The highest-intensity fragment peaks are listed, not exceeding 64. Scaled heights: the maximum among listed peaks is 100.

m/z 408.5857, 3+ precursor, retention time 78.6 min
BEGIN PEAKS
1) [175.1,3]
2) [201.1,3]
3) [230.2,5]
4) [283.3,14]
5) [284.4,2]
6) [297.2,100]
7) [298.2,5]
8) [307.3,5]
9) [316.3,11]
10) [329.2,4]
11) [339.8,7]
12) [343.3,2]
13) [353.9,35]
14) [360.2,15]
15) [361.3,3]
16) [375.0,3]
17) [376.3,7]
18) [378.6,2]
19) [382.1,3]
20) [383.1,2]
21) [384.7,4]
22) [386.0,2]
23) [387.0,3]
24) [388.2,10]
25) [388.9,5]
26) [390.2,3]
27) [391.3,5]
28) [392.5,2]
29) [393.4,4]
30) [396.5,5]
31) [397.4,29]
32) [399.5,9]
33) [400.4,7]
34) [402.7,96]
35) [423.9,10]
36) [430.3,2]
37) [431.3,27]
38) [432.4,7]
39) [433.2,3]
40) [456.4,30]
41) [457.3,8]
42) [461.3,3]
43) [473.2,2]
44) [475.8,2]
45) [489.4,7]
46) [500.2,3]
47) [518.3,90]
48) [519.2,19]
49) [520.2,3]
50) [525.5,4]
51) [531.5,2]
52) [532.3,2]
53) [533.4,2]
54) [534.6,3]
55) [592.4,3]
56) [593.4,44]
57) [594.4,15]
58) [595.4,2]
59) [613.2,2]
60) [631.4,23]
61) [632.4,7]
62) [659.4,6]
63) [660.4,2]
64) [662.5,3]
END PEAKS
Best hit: [TMT6plex]-LLHLSAGQR, high, 99%
Elemental formula: C51[13C]4H95N16[15N]O14 | Monoisotopic mass: 1222.7349 Da | Mass error: +0.3 ppm | Explained intensity: 78% | Cleavages seen: 7 of 8 | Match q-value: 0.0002 | Precursor neutral mass: 1222.735 Da | Order not shown by the fragments: G7-Q8
Fragment annotation: y1+ 175.1; b3++ 297.2; y6++ 316.3; b1+ 343.3; b4++ 353.9; y3+ 360.2; y3+ isotope 361.3; b5-H2O++ 388.2; b5++ 397.4; p-H2O+++ 402.7; b6-H2O++ 423.9; y4+ 431.3; y4+ isotope 432.4; b2+ 456.4; b2+ isotope 457.3; y5+ 518.3; y5+ isotope 519.2; b3+ 593.4; b3+ isotope 594.4; y6+ 631.4; y6+ isotope 632.4

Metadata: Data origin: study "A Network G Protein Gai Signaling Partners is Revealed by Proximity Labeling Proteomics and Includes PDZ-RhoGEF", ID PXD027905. The sample was obtained from Homo sapiens. Proteolysis was carried out with trypsin. The spectra come from Orbitrap Fusion, and fragmentation was by CID. Fragments were measured at unit resolution, so match them within 0.5 m/z.